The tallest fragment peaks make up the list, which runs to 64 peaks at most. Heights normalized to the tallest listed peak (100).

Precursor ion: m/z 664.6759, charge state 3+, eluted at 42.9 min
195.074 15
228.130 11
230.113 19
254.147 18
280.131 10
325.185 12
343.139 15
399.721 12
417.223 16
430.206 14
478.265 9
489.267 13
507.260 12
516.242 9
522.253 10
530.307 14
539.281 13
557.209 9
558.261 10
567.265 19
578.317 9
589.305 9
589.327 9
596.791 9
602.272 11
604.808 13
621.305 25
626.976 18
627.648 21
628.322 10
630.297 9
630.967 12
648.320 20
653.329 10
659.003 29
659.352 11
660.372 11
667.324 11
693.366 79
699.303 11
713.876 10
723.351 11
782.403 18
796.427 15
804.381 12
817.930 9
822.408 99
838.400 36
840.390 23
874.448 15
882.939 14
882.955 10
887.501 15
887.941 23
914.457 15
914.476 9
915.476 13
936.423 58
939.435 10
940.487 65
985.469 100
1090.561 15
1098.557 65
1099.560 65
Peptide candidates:
  INMAHLC[+57.0215]IVGSHAVN[+0.9840]GVAK (75%)
Marked peaks:
- 228.13: b2+
- 430.21: b4+
- 489.27: y5+
- 567.27: b5+
- 626.98: y18+++
- 648.32: y13-NH3++
- 659.00: p-NH3+++
- 667.32: b12++
- 796.43: y8+
- 838.40: b16++
- 840.39: b7+
- 874.45: y17-NH3++
- 882.96: y17++
- 887.94: b17++
- 914.46: b18-H2O++
- 936.42: b8-NH3+
- 940.49: y10+

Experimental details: Taxonomy: Homo sapiens. Recorded for this sample: material: esophagogastric junction tissue. Digestion: trypsin. These spectra were measured on autoflex.